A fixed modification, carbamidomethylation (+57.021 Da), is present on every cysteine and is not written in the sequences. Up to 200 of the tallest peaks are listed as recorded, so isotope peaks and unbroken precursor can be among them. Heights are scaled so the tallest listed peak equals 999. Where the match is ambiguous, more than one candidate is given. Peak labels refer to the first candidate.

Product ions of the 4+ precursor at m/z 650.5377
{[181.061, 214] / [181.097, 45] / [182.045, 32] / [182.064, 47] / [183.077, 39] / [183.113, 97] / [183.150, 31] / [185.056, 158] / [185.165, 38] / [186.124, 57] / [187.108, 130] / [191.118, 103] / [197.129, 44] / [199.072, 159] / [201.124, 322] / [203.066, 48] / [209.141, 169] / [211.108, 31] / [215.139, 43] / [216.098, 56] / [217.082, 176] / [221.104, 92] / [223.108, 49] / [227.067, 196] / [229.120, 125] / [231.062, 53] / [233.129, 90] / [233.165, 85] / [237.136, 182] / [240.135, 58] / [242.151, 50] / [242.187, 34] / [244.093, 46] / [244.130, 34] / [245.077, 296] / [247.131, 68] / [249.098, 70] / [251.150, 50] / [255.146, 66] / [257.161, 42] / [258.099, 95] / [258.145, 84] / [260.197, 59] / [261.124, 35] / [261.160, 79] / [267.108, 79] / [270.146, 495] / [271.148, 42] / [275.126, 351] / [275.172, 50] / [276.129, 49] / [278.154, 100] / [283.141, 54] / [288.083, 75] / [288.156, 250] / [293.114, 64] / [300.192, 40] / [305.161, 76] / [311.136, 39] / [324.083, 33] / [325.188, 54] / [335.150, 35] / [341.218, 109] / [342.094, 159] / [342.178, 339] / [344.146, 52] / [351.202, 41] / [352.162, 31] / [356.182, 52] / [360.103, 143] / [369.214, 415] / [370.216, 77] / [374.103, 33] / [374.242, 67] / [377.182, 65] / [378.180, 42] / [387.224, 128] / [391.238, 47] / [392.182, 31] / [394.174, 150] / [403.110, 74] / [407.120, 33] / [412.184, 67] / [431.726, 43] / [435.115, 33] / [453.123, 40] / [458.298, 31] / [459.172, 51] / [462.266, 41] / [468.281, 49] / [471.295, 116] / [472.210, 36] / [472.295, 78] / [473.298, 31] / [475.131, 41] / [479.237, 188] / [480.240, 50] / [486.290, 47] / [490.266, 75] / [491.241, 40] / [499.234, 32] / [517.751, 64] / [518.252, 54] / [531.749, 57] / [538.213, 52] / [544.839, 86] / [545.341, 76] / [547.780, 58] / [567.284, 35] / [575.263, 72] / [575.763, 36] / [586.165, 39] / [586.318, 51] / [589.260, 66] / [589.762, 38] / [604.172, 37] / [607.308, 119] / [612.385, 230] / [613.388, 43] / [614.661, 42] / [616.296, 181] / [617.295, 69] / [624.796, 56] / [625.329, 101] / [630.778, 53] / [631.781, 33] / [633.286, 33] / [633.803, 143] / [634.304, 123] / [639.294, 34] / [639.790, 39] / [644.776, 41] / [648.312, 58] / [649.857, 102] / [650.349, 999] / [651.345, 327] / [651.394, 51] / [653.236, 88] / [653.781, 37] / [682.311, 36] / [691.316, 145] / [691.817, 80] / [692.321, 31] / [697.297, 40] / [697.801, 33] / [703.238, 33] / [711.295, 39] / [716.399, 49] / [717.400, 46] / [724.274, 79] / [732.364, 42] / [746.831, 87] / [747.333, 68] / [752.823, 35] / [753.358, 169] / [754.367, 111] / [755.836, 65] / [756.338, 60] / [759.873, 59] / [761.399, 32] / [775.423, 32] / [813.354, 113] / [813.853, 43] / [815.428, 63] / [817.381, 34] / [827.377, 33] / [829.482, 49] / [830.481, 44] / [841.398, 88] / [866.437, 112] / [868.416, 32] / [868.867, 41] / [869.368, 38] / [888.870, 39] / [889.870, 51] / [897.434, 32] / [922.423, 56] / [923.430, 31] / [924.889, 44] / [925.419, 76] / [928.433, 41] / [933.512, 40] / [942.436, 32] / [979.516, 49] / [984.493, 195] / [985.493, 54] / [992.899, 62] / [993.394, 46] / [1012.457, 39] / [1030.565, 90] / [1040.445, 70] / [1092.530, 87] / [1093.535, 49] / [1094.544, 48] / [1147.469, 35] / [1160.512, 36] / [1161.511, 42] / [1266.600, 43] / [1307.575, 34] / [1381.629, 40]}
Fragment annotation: 342.178 y3 +HVS, 479.237 y4 +H, 616.296 y5 +H, 753.358 y6 +H, 377.182 y6^2, 866.437 y7 +L, 979.516 y8 +L, 490.266 y8^2, 547.780 y9^2 +D, 1266.600 y11 +GD, 633.803 y11^2, 1381.629 y12 +D, 691.316 y12^2, 755.836 y13^2 +E, 813.354 y14^2 +D, 992.899 y17^2 +DDE, 187.108 b2 +SV, 288.156 b3 +T, 387.224 b4 +V, 486.290 b5 +V, 624.796 y11-18^2, 682.311 y12-18^2, 746.831 y13-18^2, 868.867 y15-18^2, 270.146 b3-18, 369.214 b4-18, 468.281 b5-18, 827.377 b8-18, 458.298 a5, 288.083 int. DGD, 300.192 int. VTV, 342.094 int. EDD-18, 344.146 int. VED, 360.103 int. EDD, 403.110 int. DGDD, 412.184 int. HHH, 459.172 int. VEDD, 475.131 int. DDED, 271.148 b3-18 iso1, 370.216 b4-18 iso1, 480.240 y4 iso1, 617.295 y5 iso1, 634.304 y11^2 iso1, 691.817 y12^2 iso1, 692.321 y12^2 iso2, 747.333 y13-18^2 iso1, 754.367 y6 iso1, 756.338 y13^2 iso1, 813.853 y14^2 iso1, 869.368 y15-18^2 iso1, 993.394 y17^2 iso1
Peptide matches:
* SVTVVEDDEDEDGDDLLHHHHVS (prob. 99%)
Mods: none; Chemical formula: C107H159N31O45; Monoisotopic mass: 2598.1106 Da; Precursor mass error: +4.3 ppm; Bonds covered: 16 of 22; From protein: Isoform C of Prelamin-A/C (LMNA, P02545-2); Residues: 546-568; Peptide ends: one end was not made by the enzyme

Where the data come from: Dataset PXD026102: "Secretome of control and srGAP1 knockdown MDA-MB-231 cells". Origin (species): Homo sapiens. Protein digestion was performed with trypsin. Instrument: Q Exactive HF.